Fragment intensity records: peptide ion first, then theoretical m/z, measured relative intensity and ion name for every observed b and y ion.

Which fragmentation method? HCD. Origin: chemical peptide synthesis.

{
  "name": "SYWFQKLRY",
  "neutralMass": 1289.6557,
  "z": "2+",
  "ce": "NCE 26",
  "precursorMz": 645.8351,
  "mz_values": [182.081,251.103,338.182,427.748,437.182,451.266,520.787,555.298,579.361,584.250,602.319,707.420,712.309,854.488,953.488,1040.568],
  "intensity_values": [4.3,11.8,11.4,6.8,19.0,12.1,100.0,37.5,17.7,3.9,12.8,31.6,2.5,55.2,6.5,41.2],
  "annotation": ["y1","b2","y2","y6²⁺","b3","y3","y7²⁺","b8²⁺","y4","b4","y8²⁺","y5","b5","y6","b7","y7"]
}

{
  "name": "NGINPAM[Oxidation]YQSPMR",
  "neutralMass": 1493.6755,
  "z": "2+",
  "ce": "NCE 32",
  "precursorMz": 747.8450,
  "mz_values": [172.072,175.119,285.156,306.159,399.199,403.212,464.704,490.244,548.749,567.289,605.771,618.303,714.324,781.366,928.402,999.439,1005.446,1096.491,1210.534],
  "intensity_values": [79.2,8.9,87.7,2.1,11.8,19.0,3.7,21.1,52.4,1.9,9.1,16.9,2.1,35.1,21.7,14.0,3.2,100.0,43.6],
  "annotation": ["b2","y1","b3","y2","b4","y3","y7²⁺","y4","y9²⁺","b6","y10²⁺","y5","b7","y6","y7","y8","b9","y9","y10"]
}

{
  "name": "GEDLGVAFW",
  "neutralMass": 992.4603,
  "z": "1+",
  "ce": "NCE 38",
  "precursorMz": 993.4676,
  "mz_values": [187.071,205.097,302.098,352.166,415.182,472.204,571.272,642.309],
  "intensity_values": [57.1,50.0,100.0,29.2,7.3,20.8,5.7,2.5],
  "annotation": ["b2","y1","b3","y2","b4","b5","b6","b7"]
}

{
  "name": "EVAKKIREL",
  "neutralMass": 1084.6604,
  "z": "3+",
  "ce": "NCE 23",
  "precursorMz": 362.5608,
  "mz_values": [132.102,229.118,265.668,329.716,393.763,413.269,417.246,429.282,477.790,478.816,530.330,658.425,786.520],
  "intensity_values": [2.2,2.5,3.7,8.8,25.0,3.2,21.8,100.0,90.8,22.1,25.1,21.6,1.0],
  "annotation": ["y1","b2","y4²⁺","y5²⁺","y6²⁺","b7²⁺","y3","y7²⁺","b8²⁺","y8²⁺","y4","y5","y6"]
}

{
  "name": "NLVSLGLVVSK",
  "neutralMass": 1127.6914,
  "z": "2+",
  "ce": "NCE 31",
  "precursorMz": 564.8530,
  "mz_values": [147.113,228.134,234.145,327.203,333.213,414.235,432.282,545.366,602.387,697.424,715.471,802.503,901.572],
  "intensity_values": [5.5,59.0,9.4,36.3,11.6,2.9,8.4,3.5,32.7,1.0,16.0,100.0,93.9],
  "annotation": ["y1","b2","y2","b3","y3","b4","y4","y5","y6","b7","y7","y8","y9"]
}

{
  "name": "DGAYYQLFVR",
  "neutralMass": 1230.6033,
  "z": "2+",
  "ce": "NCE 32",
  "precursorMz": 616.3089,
  "mz_values": [173.056,175.119,244.093,274.187,331.703,407.156,413.235,421.256,494.766,534.340,570.219,662.398,698.278,811.362,825.462,988.525,1059.562],
  "intensity_values": [44.3,15.9,55.2,9.8,1.0,9.0,1.9,21.2,1.1,28.7,2.2,55.3,1.0,1.1,100.0,51.6,4.2],
  "annotation": ["b2","y1","b3","y2","y5²⁺","b4","y6²⁺","y3","y7²⁺","y4","b5","y5","b6","b7","y6","y7","y8"]
}

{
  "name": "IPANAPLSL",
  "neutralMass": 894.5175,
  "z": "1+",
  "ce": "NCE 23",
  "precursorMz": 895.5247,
  "mz_values": [211.144,282.181,396.224,429.271,467.261,500.308,564.314,614.351,677.398,685.388,764.430,782.441],
  "intensity_values": [5.7,1.6,9.3,44.6,100.0,12.4,6.7,5.5,27.4,3.0,18.0,22.5],
  "annotation": ["b2","b3","b4","y4","b5","y5","b6","y6","b7","y7","b8","y8"]
}

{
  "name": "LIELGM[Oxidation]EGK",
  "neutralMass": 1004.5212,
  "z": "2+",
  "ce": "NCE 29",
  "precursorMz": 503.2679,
  "mz_values": [147.113,204.134,227.175,269.121,325.663,333.177,356.218,390.184,446.726,469.302,480.212,537.234,650.318,779.360,892.444],
  "intensity_values": [0.6,4.1,38.7,0.7,0.4,4.3,13.4,0.6,3.0,0.8,2.8,28.6,29.9,100.0,11.2],
  "annotation": ["y1","y2","b2","y5²⁺","y6²⁺","y3","b3","y7²⁺","y8²⁺","b4","y4","y5","y6","y7","y8"]
}